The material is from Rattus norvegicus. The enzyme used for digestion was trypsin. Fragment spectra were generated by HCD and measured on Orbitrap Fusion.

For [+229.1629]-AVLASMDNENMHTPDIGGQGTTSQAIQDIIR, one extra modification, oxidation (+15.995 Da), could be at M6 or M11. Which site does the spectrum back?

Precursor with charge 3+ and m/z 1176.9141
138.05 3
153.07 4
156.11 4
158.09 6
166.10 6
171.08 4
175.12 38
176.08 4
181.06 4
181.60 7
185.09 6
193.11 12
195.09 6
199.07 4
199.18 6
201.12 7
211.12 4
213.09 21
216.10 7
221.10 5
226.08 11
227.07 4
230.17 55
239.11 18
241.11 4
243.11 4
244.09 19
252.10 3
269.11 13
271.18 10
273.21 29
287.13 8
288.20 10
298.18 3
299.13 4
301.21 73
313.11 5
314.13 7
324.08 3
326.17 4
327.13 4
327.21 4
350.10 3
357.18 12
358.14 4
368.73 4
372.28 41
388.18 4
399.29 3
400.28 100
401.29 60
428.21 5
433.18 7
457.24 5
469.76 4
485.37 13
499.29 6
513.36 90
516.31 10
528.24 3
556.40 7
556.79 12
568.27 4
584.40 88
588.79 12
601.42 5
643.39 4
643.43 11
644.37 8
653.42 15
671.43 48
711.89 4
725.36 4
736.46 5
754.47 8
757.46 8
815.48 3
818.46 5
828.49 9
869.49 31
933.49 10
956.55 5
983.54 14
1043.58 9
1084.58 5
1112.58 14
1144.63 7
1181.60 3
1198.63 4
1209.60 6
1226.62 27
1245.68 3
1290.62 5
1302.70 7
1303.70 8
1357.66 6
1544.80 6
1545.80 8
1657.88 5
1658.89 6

When tested against b6 at 818.46, b7 at 933.49 and b10 at 1290.62, the placement at M6 holds and the placement at M11 does not. M6 bears the modification, and the peptide is [+229.1629]-AVLASM[+15.9949]DNENMHTPDIGGQGTTSQAIQDIIR.

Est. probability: 0.99
Assigned peaks: 158.09 -> y1-NH3; 175.12 -> y1; 185.09 -> int PD-CO; 211.12 -> int HT-CO; 213.09 -> int PD; 216.10 -> int SQ; 221.10 -> int HT-H2O; 226.08 -> int NE-H2O; 230.17 -> tag ion; 239.11 -> int HT; 241.11 -> int MH-CO; 243.11 -> int GGQ; 244.09 -> int NE; 269.11 -> int MH; 271.18 -> y2-NH3; 273.21 -> a1; 287.13 -> int QGT; 288.20 -> y2; 301.21 -> b1; 314.13 -> int TPD; 326.17 -> int PDI; 350.10 -> int SM[+15.9949]D; 357.18 -> int IQD; 358.14 -> int NEN; 372.28 -> a2; 388.18 -> int QGTT; 400.28 -> b2; 401.29 -> y3; 428.21 -> int AIQD; 485.37 -> a3; 499.29 -> y4-NH3; 513.36 -> b3; 516.31 -> y4; 556.40 -> a4; 568.27 -> int PDIGGQ; 584.40 -> b4; 643.43 -> a5; 644.37 -> y5; 653.42 -> b5-H2O; 671.43 -> b5; 754.47 -> b6-CH4SO; 757.46 -> y6; 818.46 -> b6; 828.49 -> y7; 869.49 -> b7-CH4SO; 933.49 -> b7; 956.55 -> y8; 983.54 -> b8-CH4SO; 1043.58 -> y9; 1112.58 -> b9-CH4SO; 1144.63 -> y10; 1226.62 -> b10-CH4SO; 1245.68 -> y11; 1290.62 -> b10; 1302.70 -> y12; 1303.70 -> y12 isotope; 1357.66 -> b11-CH4SO; 1544.80 -> y15; 1545.80 -> y15 isotope; 1657.88 -> y16; 1658.89 -> y16 isotope